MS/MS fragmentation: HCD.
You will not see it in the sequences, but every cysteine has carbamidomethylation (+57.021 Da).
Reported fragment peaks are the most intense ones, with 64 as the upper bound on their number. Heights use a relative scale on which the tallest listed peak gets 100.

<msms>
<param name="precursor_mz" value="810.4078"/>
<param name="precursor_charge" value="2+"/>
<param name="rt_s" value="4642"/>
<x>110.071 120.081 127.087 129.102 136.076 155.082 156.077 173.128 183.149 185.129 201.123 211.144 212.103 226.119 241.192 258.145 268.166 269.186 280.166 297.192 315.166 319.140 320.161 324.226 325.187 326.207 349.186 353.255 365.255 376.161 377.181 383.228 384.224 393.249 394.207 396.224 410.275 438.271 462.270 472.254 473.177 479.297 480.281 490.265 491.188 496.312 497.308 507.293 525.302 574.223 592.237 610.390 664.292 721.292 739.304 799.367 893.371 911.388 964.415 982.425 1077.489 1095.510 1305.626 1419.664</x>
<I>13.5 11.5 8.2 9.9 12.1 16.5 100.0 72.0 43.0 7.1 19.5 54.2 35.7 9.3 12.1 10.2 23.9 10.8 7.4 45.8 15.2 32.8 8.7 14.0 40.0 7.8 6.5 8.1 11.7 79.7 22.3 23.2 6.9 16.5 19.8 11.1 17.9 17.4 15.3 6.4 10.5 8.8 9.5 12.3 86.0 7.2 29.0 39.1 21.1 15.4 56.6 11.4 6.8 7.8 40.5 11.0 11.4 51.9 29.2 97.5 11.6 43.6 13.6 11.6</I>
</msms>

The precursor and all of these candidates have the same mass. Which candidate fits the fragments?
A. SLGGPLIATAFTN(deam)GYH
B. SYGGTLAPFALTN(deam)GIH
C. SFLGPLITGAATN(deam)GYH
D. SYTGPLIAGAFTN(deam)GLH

SLGGPLIATAFTN(deam)GYH, labeled A.

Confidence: 0.99
Fragment matches: 110.071: immonium H; 120.081: immonium F; 127.087: internal-GP-CO; 136.076: immonium Y; 155.082: internal-GP; 156.077: y1+; 173.128: a2+; 183.149: internal-PL-CO; 185.129: internal-IA; 201.123: b2+; 211.144: internal-PL; 212.103: internal-GGP; 258.145: b3+; 268.166: internal-GPL; 315.166: b4+; 319.140: y2+; 320.161: internal-TAF; 324.226: internal-PLI; 325.187: internal-LGGP; 376.161: y3+; 394.207: b5-H2O+; 473.177: y4-H2O+; 491.188: y4+; 496.312: internal-PLIAT; 497.308: a6+; 507.293: b6-H2O+; 525.302: b6+; 574.223: y5-H2O+; 592.237: y5+; 721.292: y6-H2O+; 739.304: y6+; 893.371: y8-H2O+; 911.388: y8+; 964.415: y9-H2O+; 982.425: y9+; 1077.489: y10-H2O+; 1095.510: y10+